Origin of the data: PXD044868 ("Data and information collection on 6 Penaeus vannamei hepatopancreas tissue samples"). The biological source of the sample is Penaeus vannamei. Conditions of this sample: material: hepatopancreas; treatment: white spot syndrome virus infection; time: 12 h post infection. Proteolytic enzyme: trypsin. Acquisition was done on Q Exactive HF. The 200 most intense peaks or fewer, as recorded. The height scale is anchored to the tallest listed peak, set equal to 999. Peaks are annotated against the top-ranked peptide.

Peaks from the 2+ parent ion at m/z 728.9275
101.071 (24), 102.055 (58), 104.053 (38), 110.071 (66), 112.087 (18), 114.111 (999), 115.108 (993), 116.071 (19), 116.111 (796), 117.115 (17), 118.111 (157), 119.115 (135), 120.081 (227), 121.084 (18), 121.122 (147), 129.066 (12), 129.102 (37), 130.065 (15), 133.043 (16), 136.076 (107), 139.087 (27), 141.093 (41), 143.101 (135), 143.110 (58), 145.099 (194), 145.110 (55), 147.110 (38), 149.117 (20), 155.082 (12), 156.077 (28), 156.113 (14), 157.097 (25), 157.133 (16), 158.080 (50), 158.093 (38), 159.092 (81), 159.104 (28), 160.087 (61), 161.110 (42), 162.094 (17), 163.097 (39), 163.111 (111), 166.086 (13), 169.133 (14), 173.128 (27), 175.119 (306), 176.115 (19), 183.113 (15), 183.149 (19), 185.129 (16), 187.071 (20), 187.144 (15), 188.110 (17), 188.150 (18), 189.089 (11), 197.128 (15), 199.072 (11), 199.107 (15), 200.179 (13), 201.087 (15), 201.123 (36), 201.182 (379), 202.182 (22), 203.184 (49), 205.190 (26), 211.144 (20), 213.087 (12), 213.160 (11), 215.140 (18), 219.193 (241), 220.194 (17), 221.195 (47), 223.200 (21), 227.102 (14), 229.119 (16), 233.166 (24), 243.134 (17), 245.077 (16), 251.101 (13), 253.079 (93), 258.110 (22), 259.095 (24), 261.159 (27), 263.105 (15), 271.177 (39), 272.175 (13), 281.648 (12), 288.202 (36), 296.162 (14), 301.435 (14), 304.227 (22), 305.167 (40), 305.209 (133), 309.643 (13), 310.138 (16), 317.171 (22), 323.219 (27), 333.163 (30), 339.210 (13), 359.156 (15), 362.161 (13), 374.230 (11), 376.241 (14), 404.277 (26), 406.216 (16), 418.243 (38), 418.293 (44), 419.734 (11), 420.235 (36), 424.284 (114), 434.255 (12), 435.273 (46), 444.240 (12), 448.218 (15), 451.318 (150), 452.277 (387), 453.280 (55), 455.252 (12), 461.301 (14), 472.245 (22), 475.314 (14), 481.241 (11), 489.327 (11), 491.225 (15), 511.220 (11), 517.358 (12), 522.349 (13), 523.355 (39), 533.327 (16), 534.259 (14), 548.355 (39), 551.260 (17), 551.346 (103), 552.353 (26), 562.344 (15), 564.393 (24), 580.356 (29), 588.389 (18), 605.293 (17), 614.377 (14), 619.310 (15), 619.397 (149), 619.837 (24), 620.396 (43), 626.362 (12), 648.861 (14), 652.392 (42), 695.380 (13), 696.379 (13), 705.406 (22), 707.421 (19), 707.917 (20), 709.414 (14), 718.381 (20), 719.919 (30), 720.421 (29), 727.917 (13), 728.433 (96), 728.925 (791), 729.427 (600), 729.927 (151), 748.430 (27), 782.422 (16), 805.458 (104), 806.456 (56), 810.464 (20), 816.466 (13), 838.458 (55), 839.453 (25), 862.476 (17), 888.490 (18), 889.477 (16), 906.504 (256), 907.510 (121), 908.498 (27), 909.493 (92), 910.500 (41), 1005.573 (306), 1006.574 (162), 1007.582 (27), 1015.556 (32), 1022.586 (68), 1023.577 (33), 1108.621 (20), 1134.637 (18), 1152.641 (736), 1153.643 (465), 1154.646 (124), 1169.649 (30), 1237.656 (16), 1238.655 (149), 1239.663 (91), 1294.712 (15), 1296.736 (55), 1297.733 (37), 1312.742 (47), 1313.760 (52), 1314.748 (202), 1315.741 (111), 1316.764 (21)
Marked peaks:
102.055  Imm-E
112.087  Imm-R-17
114.111  reporter
115.108  reporter
116.111  reporter
117.115  reporter
118.111  reporter
119.115  reporter
121.122  reporter
158.093  y1-17
175.119  y1
258.110  internal GEA
271.177  y2-17
288.202  y2
359.156  internal TGEA
418.243  y3-17
424.284  a1
435.273  y3
452.277  b1
453.280  b1 M+1
523.355  a2
548.355  y4
551.346  b2
552.353  b2 M+1
619.397  y5
620.396  y5 M+1
652.392  b3
709.414  b4
719.919  precursor-18(2+)
720.421  precursor-18(2+) M+1
728.925  precursor(2+)
729.427  precursor(2+) M+1
729.927  precursor(2+) M+2
748.430  y6
805.458  y7
806.456  y7 M+1
810.464  a5
838.458  b5
888.490  y8-18
889.477  y8-17
906.504  y8
907.510  y8 M+1
909.493  b6
910.500  b6 M+1
1005.573  y9
1006.574  y9 M+1
1007.582  y9 M+2
1022.586  b7
1169.649  b8
Rank 1: (itraq8)-FVTGEALFLR
How sure: 0.99
Mods: an iTRAQ 8-plex tag on the N-terminus
Monoisotopic mass: 1455.8393 Da
Explained intensity: 54%
Bonds covered: 9 of 9
Observed mass: 1455.840 Da